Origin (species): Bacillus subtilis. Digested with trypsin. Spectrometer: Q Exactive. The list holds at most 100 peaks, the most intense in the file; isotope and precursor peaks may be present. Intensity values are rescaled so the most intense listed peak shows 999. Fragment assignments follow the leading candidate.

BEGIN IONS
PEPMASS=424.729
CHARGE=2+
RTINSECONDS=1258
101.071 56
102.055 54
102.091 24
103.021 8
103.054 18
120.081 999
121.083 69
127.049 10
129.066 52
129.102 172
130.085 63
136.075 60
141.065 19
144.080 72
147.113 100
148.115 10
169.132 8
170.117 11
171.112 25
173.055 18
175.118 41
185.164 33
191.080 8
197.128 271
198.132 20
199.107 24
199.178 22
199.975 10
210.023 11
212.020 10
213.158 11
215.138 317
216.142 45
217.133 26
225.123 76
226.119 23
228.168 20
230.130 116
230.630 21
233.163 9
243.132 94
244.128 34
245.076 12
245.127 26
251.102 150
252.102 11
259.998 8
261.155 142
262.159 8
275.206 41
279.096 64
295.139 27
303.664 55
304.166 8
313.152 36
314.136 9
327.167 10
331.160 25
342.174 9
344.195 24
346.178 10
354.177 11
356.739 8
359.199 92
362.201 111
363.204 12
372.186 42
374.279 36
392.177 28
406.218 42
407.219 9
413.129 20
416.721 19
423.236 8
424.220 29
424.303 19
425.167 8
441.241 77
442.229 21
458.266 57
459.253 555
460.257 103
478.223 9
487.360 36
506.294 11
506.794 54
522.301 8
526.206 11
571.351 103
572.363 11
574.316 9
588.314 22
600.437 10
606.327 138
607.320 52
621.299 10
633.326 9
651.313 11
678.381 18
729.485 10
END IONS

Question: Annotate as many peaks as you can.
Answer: 147.113 -> y1; 261.155 -> y2; 362.201 -> y3; 459.253 -> y4; 230.130 -> y4^2+; 606.327 -> y5; 303.664 -> y5^2+; 243.132 -> b2; 129.102 -> y1-18; 130.085 -> y1-17; 244.128 -> y2-17; 344.195 -> y3-18; 441.241 -> y4-18; 442.229 -> y4-17; 588.314 -> y5-18; 225.123 -> b2-18; 372.186 -> b3-18; 102.055 -> a1; 215.138 -> a2; 171.112 -> internal PT-28; 199.107 -> internal PT; 217.133 -> internal FP-28; 245.127 -> internal FP; 120.081 -> immonium F; 121.083 -> immonium F isotope; 148.115 -> y1 isotope; 216.142 -> a2 isotope; 230.630 -> y4^2+ isotope; 262.159 -> y2 isotope; 304.166 -> y5^2+ isotope; 363.204 -> y3 isotope; 460.257 -> y4 isotope

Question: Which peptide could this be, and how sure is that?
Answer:
1) ELFPTNK, confident

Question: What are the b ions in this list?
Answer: b2.

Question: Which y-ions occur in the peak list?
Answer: y1, y2, y3, y4 and y5.